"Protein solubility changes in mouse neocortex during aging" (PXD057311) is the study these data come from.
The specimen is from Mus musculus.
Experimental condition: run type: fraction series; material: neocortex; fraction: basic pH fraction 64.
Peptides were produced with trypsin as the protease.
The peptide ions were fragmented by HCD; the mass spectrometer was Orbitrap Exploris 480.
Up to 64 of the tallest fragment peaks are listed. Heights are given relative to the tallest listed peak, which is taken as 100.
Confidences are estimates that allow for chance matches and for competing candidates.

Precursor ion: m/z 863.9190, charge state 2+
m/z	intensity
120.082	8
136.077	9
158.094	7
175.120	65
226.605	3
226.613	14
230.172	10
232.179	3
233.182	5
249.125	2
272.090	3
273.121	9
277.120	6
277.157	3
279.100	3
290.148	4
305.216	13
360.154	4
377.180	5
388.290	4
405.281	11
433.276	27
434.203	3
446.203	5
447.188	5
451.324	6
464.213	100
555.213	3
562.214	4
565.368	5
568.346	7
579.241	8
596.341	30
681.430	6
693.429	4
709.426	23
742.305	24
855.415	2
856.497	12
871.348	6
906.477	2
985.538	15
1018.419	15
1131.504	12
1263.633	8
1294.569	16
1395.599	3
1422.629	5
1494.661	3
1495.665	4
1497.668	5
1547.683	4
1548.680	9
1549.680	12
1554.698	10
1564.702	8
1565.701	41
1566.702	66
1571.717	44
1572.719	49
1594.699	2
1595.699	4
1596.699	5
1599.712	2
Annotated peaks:
| m/z | ion |
|---|---|
| 175.120 | y1 +R |
| 290.148 | y2 +D |
| 377.180 | y3 +S |
| 464.213 | y4 +S |
| 579.241 | y5 +D |
| 742.305 | y6 +Y |
| 871.348 | y7 +E |
| 1018.419 | y8 +F |
| 1131.504 | y9 +I |
| 1294.569 | y10 +Y |
| 433.276 | b1 +[+304.2071]-Q |
| 596.341 | b2 +Y |
| 709.426 | b3 +I |
| 856.497 | b4 +F |
| 985.538 | b5 +E |
| 1263.633 | b7 +YD |
| 158.094 | y1-NH3 |
| 273.121 | y2-NH3 |
| 360.154 | y3-NH3 |
| 446.203 | y4-H2O |
| 447.188 | y4-NH3 |
| 562.214 | y5-NH3 |
| 405.281 | a1 |
| 568.346 | a2 |
| 681.430 | a3 |
| 855.415 | precursor-NH3++ |
| 249.125 | internal FE-CO |
| 277.120 | internal FE |
| 277.157 | internal YI |
| 279.100 | internal YD |
| 555.213 | internal FEYD |
| 120.082 | Imm-F |
| 136.077 | Imm-Y |
| 305.216 | whole tag |
ID: [+304.2071]-QYIFEYDSSDR
Match confidence: high
Chemical formula: C71[13C]7H112N16[15N]2O26
Precursor error: +3.7 ppm
Intensity explained: 58%
Bond coverage: 10 of 10
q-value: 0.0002
Protein: Teneurin-2 (Tenm2, Q9WTS5)
Position in protein: 1940-1950
Organism: Mus musculus
Neutral mass: 1725.823 Da